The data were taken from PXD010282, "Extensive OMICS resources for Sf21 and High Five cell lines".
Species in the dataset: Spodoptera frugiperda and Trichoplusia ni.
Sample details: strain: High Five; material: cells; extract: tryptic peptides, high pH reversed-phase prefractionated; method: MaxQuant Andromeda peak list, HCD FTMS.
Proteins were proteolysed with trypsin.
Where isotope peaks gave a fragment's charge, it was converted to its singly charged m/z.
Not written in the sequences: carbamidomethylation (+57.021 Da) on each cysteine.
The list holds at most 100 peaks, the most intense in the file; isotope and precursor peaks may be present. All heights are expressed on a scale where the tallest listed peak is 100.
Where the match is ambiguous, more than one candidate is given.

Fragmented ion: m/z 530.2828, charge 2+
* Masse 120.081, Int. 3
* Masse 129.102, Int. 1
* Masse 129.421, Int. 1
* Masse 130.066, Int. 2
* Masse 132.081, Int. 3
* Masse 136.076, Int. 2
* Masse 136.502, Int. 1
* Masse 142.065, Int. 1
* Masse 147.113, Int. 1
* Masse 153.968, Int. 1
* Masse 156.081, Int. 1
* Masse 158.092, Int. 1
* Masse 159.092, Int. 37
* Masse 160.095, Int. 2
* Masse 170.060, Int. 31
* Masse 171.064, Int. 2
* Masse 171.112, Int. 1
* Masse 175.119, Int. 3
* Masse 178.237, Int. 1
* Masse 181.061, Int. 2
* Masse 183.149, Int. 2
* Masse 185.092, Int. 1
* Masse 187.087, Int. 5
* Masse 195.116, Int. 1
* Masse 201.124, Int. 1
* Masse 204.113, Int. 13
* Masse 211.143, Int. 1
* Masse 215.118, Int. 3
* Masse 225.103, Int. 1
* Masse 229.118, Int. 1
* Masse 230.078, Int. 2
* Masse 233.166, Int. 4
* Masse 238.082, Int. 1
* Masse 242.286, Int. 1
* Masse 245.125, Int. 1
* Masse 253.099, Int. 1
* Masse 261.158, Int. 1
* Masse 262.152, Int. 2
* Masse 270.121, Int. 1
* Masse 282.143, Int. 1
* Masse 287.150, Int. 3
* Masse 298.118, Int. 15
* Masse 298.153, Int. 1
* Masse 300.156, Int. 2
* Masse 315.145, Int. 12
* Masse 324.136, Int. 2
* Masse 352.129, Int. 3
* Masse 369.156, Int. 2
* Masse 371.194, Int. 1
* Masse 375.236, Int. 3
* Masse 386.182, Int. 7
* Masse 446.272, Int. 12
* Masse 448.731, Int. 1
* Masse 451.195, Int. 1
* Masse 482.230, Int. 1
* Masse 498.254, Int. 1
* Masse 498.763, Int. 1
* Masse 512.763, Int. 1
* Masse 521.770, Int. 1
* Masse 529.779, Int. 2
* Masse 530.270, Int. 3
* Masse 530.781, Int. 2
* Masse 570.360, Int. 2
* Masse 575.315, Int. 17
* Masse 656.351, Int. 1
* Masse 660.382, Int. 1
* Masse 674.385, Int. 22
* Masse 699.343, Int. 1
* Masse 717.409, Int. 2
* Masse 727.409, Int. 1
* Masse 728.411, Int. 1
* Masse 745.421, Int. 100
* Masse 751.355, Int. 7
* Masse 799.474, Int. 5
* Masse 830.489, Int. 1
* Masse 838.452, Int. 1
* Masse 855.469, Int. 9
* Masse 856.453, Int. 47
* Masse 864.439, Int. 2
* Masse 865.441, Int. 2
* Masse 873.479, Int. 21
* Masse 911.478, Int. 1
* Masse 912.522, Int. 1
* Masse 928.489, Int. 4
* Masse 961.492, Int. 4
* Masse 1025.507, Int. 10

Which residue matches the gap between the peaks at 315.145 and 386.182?
gap=71.037; residue=alanine (A); residue mass=71.037

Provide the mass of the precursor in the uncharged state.
In daltons, 1058.551, from (m/z − 1.00728) × 2.

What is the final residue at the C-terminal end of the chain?
The residue is arginine (R).

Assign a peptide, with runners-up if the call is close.
WQAVEALSR
Confidence: confident, 99%

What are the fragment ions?
158.092: y1-NH3; 159.092: imm(W); 160.095: imm(W) M+1; 171.112: internal AV; 175.119: y1; 201.124: internal LS; 229.118: internal VE; 245.125: y2-NH3; 262.152: y2; 282.143: internal AVE-H2O; 287.150: a2; 298.118: b2-NH3; 300.156: internal AVE; 315.145: b2; 369.156: b3-NH3; 371.194: internal AVEA; 375.236: y3; 386.182: b3; 446.272: y4; 521.770: parent-NH3^2; 575.315: y5; 674.385: y6; 727.409: y7-H2O; 745.421: y7; 855.469: y8-H2O; 856.453: y8-NH3; 873.479: y8

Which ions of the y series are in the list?
y1, y2, y3, y4, y5, y6, y7 and y8.